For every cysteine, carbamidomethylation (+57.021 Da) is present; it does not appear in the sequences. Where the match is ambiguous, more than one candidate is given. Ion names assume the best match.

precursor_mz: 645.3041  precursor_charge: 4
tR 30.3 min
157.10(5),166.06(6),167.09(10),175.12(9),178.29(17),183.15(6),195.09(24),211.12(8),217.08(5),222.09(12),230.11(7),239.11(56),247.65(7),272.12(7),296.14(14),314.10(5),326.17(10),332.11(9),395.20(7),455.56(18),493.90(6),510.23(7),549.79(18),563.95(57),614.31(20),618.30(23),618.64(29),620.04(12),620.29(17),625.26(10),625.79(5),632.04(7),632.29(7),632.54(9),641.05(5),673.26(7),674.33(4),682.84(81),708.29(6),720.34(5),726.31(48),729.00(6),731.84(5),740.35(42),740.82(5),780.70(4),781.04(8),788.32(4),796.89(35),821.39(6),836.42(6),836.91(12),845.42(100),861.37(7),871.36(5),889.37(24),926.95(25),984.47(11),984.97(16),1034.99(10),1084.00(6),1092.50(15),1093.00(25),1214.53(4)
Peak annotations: {"157.10": "internal GV", "167.09": "internal HG-CO", "175.12": "y(1)", "195.09": "internal HG", "211.12": "a(2)", "217.08": "internal DT", "239.11": "b(2)", "247.65": "y(3) 2+", "272.12": "internal GVD", "296.14": "b(3)", "314.10": "internal DTD-H2O", "326.17": "internal PLD", "332.11": "internal DTD", "395.20": "b(4)", "455.56": "y(11) 3+", "493.90": "y(12) 3+", "510.23": "b(5)", "549.79": "y(9) 2+", "563.95": "y(14) 3+", "614.31": "y(10) 2+", "618.30": "y(15) 3+", "618.64": "y(15) 3+ isotope", "620.04": "y(21) 4+", "620.29": "y(21) 4+ isotope", "641.05": "precursor-NH3 4+", "674.33": "y(11)-NH3 2+", "682.84": "y(11) 2+", "708.29": "b(7)-H2O", "720.34": "y(6)-NH3", "726.31": "b(7)", "731.84": "y(12)-NH3 2+", "740.35": "y(12) 2+", "740.82": "b(13) 2+", "780.70": "y(20) 3+", "781.04": "y(20) 3+ isotope", "796.89": "y(13) 2+", "821.39": "y(7)-NH3", "836.42": "y(14)-H2O 2+", "836.91": "y(14)-NH3 2+", "845.42": "y(14) 2+", "861.37": "a(8)", "871.36": "b(8)-H2O", "889.37": "b(8)", "926.95": "y(15) 2+", "984.47": "y(16) 2+", "984.97": "y(16) 2+ isotope", "1034.99": "y(17) 2+", "1084.00": "y(18)-NH3 2+", "1092.50": "y(18) 2+", "1093.00": "y(18) 2+ isotope", "1214.53": "b(11)"}
Proposed sequence: THGVDTDYPLDHEFITGGEYRR, probability 99%
Modified residues: none; Theoretical neutral mass: 2577.1884 Da; Matched intensity: 90%; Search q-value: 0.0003; Residues whose order the peaks leave open: F14-E19, Y20-R21

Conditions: Sample organism: Escherichia coli. Anti-FLAG pulldown with TEV elution; sulfo-SDA crosslinking (50-1000 µM) with UV stimulation at 365 nm; LysC/trypsin digestion; Superdex peptide SEC fractionation; nanoLC on 50 cm EASY-Spray C18; Orbitrap Fusion Lumos DDA with HCD; xiSEARCH. The digestion used trypsin. The mass spectrometer was Orbitrap Fusion Lumos.